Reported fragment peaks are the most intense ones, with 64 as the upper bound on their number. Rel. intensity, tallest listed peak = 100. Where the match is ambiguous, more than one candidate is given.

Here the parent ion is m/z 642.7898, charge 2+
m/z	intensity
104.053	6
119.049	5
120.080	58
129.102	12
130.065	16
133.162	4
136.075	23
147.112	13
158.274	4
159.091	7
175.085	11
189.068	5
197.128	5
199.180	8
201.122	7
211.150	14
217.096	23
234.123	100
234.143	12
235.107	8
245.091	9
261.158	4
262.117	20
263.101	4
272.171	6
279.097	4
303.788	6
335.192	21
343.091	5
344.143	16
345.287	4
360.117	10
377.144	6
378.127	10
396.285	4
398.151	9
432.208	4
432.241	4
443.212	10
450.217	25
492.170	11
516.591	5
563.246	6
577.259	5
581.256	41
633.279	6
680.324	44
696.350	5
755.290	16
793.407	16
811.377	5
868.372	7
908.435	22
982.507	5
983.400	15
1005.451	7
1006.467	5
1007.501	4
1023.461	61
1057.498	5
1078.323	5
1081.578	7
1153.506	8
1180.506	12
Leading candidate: NFDDIVMDTSK
Match probability: 0.99
Modifications: none
Chemical formula: C54H85N13O21S
Calculated monoisotopic mass: 1283.5704 Da
Error: -4.1 ppm
Explained intensity: 67%
Bonds covered: 9 of 10
Protein: Protein disulfide-isomerase (LOC116301764, A0A6P8IJX6)
Protein positions: 532-542
Precursor neutral mass: 1283.565 Da
Identified fragments:
147.112 y1+
234.143 y2+
335.192 y3+
450.217 y4+
581.256 y5+
680.324 y6+
793.407 y7+
908.435 y8+
1023.461 y9+
262.117 b2+
377.144 b3+
492.170 b4+
129.102 y1-H2O+
432.208 y4-H2O+
563.246 y5-H2O+
1005.451 y9-H2O+
1153.506 y10-NH3+
577.259 y10-NH3++
245.091 b2-NH3+
360.117 b3-NH3+
234.123 a2+
235.107 internal-FD-CO
263.101 internal-FD
344.143 internal-DDI
378.127 internal-FDD
443.212 internal-DDIV
104.053 imm. M
120.080 imm. F

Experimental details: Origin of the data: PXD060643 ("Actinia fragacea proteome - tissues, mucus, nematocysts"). Taxon: Actinia fragacea. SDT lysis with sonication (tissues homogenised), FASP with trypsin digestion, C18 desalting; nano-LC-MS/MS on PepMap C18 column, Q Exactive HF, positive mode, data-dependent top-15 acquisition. Enzyme used for proteolysis: trypsin. Instrument: Q Exactive HF (fragmentation by HCD).